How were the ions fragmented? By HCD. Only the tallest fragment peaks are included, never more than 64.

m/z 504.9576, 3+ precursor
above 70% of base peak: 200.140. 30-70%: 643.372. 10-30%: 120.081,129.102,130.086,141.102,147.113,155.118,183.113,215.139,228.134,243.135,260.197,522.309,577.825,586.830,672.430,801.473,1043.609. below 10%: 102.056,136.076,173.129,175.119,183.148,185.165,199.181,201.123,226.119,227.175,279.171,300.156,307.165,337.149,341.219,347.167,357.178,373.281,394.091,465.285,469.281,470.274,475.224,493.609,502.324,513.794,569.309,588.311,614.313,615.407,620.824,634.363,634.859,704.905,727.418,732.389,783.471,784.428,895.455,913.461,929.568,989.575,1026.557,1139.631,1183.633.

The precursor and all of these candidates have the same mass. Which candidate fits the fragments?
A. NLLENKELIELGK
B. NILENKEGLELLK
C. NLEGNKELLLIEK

B = NILENKEGLELLK.

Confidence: highly likely
Peak identities: [(102.056, "immonium E"), (129.102, "y1-H2O+"), (130.086, "y1-NH3+"), (147.113, "y1+"), (199.181, "internal IL-CO"), (200.140, "a2+"), (215.139, "internal LE-CO"), (227.175, "internal IL"), (228.134, "b2+"), (243.135, "internal LE"), (260.197, "y2+"), (300.156, "internal EGL"), (341.219, "b3+"), (357.178, "internal LEN"), (373.281, "y3+"), (465.285, "y8++"), (502.324, "y4+"), (513.794, "y9-NH3++"), (522.309, "y9++"), (577.825, "y10-H2O++"), (586.830, "y10++"), (615.407, "y5+"), (634.363, "y11-H2O++"), (634.859, "y11-NH3++"), (643.372, "y11++"), (672.430, "y6+"), (801.473, "y7+"), (929.568, "y8+"), (1043.609, "y9+")]